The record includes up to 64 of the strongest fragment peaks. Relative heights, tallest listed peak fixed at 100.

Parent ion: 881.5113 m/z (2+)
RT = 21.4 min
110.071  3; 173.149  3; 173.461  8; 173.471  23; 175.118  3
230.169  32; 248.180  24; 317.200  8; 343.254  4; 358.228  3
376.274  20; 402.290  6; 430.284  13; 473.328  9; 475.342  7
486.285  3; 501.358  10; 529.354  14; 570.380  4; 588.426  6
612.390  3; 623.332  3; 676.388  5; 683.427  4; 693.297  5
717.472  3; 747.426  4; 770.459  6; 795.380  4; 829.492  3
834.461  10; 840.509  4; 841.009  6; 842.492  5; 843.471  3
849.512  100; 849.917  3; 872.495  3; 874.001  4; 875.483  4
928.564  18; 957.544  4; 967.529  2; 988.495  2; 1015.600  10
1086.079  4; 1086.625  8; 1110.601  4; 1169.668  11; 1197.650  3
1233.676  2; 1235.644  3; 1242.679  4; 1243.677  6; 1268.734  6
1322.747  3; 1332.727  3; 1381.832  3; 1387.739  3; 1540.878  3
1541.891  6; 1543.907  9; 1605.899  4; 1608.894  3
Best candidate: [TMT6plex]-SIVM[Oxidation]ASPNELVK[TMT6plex]
Probability: 99%
Chemical formula: C72[13C]8H138N16[15N]2O23S
Mass error: -1.8 ppm
Explained intensity: 63%
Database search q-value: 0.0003
Protein match: 4-hydroxyphenylpyruvate dioxygenase (CTHT_0002700, G0RZE7)
Stretches of unproven order: P7-N8
Peak assignments: 230.169 whole tag, 317.200 b1+, 376.274 y1+, 402.290 a2+, 430.284 b2+, 475.342 y2+, 501.358 a3+, 529.354 b3+, 588.426 y3+, 612.390 b4-CH4SO+, 676.388 b4+, 683.427 b5-CH4SO+, 717.472 y4+, 747.426 b5+, 770.459 b6-CH4SO+, 834.461 b6+, 849.512 p-CH4SO++, 872.495 p-H2O++, 928.564 y6+, 1015.600 y7+, 1086.625 y8+, 1110.601 b9-CH4SO+, 1169.668 y9-CH4SO+, 1233.676 y9+, 1268.734 y10-CH4SO+, 1322.747 b11-CH4SO+, 1332.727 y10+

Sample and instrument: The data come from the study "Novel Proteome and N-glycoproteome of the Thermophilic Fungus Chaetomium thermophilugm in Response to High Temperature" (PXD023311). Source organism: Thermochaetoides thermophila. Mycelium ground in liquid nitrogen, phenol extraction, trypsin digestion, TMT-10plex labelling, high-pH reversed-phase fractionation; HILIC glycopeptide enrichment with PNGase F deglycosylation; nanoLC-MS/MS data-dependent acquisition on Orbitrap. Experimental condition: strain: CGMCC 3.17990; material: mycelium; medium: CCM medium; time: 3 days growth; temperature: 30, 50 and 55 °C mixed in one TMT set; fraction: 13. Enzymatic digestion was performed using trypsin. The spectra come from Q Exactive Plus, and fragmentation was by HCD.